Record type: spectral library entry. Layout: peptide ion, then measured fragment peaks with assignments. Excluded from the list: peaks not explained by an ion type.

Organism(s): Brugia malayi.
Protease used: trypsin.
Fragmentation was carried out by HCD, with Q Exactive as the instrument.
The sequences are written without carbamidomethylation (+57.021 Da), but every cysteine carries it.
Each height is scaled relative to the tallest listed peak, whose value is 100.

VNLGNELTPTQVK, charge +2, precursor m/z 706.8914
1199.663:14 y11
1086.579:36 y10
1029.557:13 y9
915.513:14 y8
786.471:31 y7
673.387:43 y6
572.340:81 y5
475.287:13 y4
426.234:14 internal-PTQV
357.213:17 y3-17
356.229:11 y3-18
327.166:34 internal-PTQ
309.155:31 internal-PTQ-18
301.112:11 internal-GNE
285.155:12 internal-NLG
246.181:13 y2
214.118:100 b2
197.092:27 b2-17
186.124:13 a2
147.113:34 y1
130.086:27 y1-17
129.102:33 y1-18
102.055:14 imm(E)
101.071:34 imm(Q)
Certainty: 0.99

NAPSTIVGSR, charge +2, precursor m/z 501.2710
816.454:100 y8
719.402:47 y7
632.370:33 y6
531.323:19 y5
418.239:38 y4
408.731:69 y8^2+
399.222:9 internal-PSTI
371.227:7 internal-TIVG
319.171:18 y3
302.145:8 y3-17
286.139:16 internal-PST
268.128:25 internal-PST-18
186.087:18 b2
175.118:85 y1
158.092:89 a2
112.087:14 imm(R-17)
Certainty: 0.99

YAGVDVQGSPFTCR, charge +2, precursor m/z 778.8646
1166.522:13 y10
1051.500:6 y9
952.427:15 y8
824.369:20 y7
680.316:13 y5
292.128:16 b3
272.123:7 internal-GVD
235.107:25 b2
207.112:23 a2
175.119:6 y1
136.075:100 imm(Y)
133.043:38 imm(C(cam))
120.081:14 imm(F)
101.071:9 imm(Q)
Certainty: 0.99

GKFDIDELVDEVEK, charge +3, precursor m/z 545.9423
960.480:7 y8
918.454:18 b8
831.443:13 y7
805.368:36 b7
718.357:73 y6
676.325:15 b6
619.290:85 y5
561.299:16 b5
504.264:21 y4
491.212:5 internal-FDID
486.254:7 y4-18
473.185:11 internal-DIDE
448.217:21 b4
375.222:19 y3
359.683:8 y6^2+
358.159:6 internal-IDE
344.143:32 internal-DID
333.190:8 b3
315.179:8 b3-18
276.154:25 y2
263.101:13 internal-FD
258.143:38 y2-18
245.075:68 internal-DE
229.117:19 internal-DI
217.081:24 internal-DE-28
215.101:31 internal-VD
201.122:23 internal-DI-28
187.107:9 internal-VD-28
186.123:22 b2
169.096:9 b2-17
147.112:39 y1
130.086:34 y1-17
129.102:87 y1-18
120.080:100 imm(F)
102.055:33 imm(E)
Certainty: 0.99

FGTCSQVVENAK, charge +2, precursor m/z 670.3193
1034.484:14 y9
874.457:28 y8
787.423:5 y7
661.310:29 precursor-18^2+
659.367:14 y6
568.270:7 y10^2+
560.301:33 y5
559.266:5 y10-18^2+
517.746:4 y9^2+
475.194:5 internal-CSQV
461.234:28 y4
443.222:15 y4-18
414.194:5 internal-VENA
376.126:6 internal-CSQ
343.158:4 internal-VEN
332.191:27 y3
315.164:25 y3-17
306.141:3 b3
288.133:3 b3-18
262.084:7 internal-TC
218.149:22 y2
216.096:20 internal-SQ
205.096:34 b2
200.138:6 y2-18
177.101:7 a2
159.076:6 internal-GT
147.112:17 y1
133.042:19 imm(C(cam))
130.085:6 y1-17
129.102:25 y1-18
120.080:100 imm(F)
101.071:7 imm(Q)
Certainty: 0.99

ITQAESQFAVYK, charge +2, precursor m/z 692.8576
1170.576:34 y10
1153.552:16 y10-17
1042.519:98 y9
971.482:60 y8
842.439:60 y7
755.407:15 y6
683.853:12 precursor-18^2+
636.315:15 y11^2+
627.349:30 y5
585.792:21 y10^2+
576.787:53 y10-18^2+
480.280:32 y4
434.202:15 internal-SQFA
414.234:17 b4
409.244:28 y3
363.165:24 internal-SQF
347.171:13 internal-QFA
343.197:14 b3
329.144:10 internal-QAE
325.186:44 b3-18
318.181:11 internal-FAV
310.175:100 y2
301.150:20 internal-TQA
292.165:12 y2-18
230.113:51 internal-TQ
219.112:26 internal-FA
216.098:46 internal-SQ
215.139:36 b2
212.103:11 internal-TQ-18
201.087:22 internal-AE
200.103:17 internal-QA
198.087:11 internal-SQ-18
197.128:41 b2-18
187.144:55 a2
183.076:22 internal-AE-18
173.092:11 internal-AE-28
172.108:13 internal-QA-28
147.113:56 y1
136.076:55 imm(Y)
130.086:40 y1-17
129.102:55 y1-18
120.081:39 imm(F)
102.055:24 imm(E)
101.071:80 imm(Q)
Certainty: 0.99